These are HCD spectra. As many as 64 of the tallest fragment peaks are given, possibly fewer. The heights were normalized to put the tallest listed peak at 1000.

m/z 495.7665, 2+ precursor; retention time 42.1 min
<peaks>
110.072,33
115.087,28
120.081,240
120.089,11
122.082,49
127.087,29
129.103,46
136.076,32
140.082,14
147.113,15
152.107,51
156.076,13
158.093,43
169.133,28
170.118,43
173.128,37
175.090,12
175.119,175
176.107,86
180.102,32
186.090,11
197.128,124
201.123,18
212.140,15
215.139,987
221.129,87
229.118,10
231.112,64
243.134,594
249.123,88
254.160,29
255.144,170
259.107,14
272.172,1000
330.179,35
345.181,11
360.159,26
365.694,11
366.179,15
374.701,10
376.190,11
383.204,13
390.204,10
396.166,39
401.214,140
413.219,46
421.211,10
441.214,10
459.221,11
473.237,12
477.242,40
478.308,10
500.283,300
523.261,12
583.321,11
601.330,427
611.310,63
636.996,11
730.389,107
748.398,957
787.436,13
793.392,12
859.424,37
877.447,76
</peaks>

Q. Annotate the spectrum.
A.
175.119 → y1
272.172 → y2
401.214 → y3
500.283 → y4
601.330 → y5
748.398 → y6
374.701 → y6++
877.447 → y7
243.134 → b2
390.204 → b3
158.093 → y1-NH3
254.160 → y2-H2O
255.144 → y2-NH3
383.204 → y3-H2O
583.321 → y5-H2O
730.389 → y6-H2O
365.694 → y6-H2O++
859.424 → y7-H2O
473.237 → b4-H2O
215.139 → a2
173.128 → internal TV-CO
201.123 → internal TV
221.129 → internal FT-CO
229.118 → internal VE
231.112 → internal FT-H2O
249.123 → internal FT
120.081 → immonium F

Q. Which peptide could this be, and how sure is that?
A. {"LEFTVEPR": "near certain, 99%"}

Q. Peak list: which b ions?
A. b2 and b3.